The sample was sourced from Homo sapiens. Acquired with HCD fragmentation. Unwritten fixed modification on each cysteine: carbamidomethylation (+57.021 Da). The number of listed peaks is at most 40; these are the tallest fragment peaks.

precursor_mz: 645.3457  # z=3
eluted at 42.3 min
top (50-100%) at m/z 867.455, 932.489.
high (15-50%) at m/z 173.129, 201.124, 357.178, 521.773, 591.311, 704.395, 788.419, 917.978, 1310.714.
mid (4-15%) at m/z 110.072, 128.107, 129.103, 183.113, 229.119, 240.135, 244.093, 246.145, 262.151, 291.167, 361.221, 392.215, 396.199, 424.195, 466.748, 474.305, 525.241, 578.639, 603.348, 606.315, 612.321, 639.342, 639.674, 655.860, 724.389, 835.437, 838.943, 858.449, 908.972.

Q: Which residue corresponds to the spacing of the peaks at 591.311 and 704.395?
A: A residue mass of 113.084, that of leucine or isoleucine (L/I), matches the observed gap of 113.084.

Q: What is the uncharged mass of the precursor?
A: 1933.015 Da, the result of (m/z minus 1.00728) times 3.

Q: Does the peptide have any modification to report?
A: No.

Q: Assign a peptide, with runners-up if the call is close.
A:
* VTGTGAHPAFKYLAQTSGK [0.99]

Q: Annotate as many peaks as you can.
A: 110.072: H immonium, 129.103: y1-H2O, 173.129: a2, 183.113: b2-H2O, 201.124: b2, 240.135: b3-H2O, 291.167: y3, 392.215: y4, 578.639: y17(3+), 591.311: y6, 612.321: y18(3+), 639.342: prec-H2O(3+), 639.674: prec-NH3(3+), 655.860: y12(2+), 704.395: y7, 724.389: y13(2+), 788.419: y15(2+), 838.943: y16(2+), 858.449: y17-H2O(2+), 867.455: y8, 908.972: y18-H2O(2+), 917.978: y18(2+), 1310.714: y12